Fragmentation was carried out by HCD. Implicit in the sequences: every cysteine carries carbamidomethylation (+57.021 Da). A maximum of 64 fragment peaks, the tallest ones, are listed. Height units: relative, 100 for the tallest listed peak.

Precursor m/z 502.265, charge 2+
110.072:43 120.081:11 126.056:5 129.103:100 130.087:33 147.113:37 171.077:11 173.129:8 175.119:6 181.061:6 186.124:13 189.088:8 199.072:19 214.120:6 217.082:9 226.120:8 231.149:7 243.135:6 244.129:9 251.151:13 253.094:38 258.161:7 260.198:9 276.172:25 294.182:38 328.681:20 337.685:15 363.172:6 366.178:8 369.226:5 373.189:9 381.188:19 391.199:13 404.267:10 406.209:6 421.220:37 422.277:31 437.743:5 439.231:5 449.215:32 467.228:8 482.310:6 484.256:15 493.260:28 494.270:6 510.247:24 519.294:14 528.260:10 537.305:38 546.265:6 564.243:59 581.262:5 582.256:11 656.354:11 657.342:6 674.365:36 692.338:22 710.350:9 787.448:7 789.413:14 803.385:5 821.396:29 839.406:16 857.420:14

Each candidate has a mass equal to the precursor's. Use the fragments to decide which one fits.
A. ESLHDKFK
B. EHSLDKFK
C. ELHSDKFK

The answer is A. The counts of b and y ions that match are 13 for A, 9 for B and 10 for C.

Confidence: 0.99
Annotated peaks: Imm-H = 110.072; Imm-F = 120.081; y1-H2O = 129.103; y1-NH3 = 130.087; y1 = 147.113; a2 = 189.088; b2-H2O = 199.072; b2 = 217.082; int(DK) = 244.129; int(LH) = 251.151; int(HD) = 253.094; y2-H2O = 276.172; y2 = 294.182; y5-H2O++ = 328.681; y5++ = 337.685; int(LHD) = 366.178; int(HDK) = 381.188; int(DKF) = 391.199; y3-H2O = 404.267; y3 = 422.277; y7++ = 437.743; a4 = 439.231; b4-H2O = 449.215; b4 = 467.228; precursor-H2O++ = 493.260; int(LHDK) = 494.270; y4-H2O = 519.294; int(HDKF) = 528.260; y4 = 537.305; b5-H2O = 564.243; b5 = 582.256; y5-H2O = 656.354; y5-NH3 = 657.342; y5 = 674.365; b6-H2O = 692.338; b6 = 710.350; y6 = 787.448; b7-H2O = 839.406; b7 = 857.420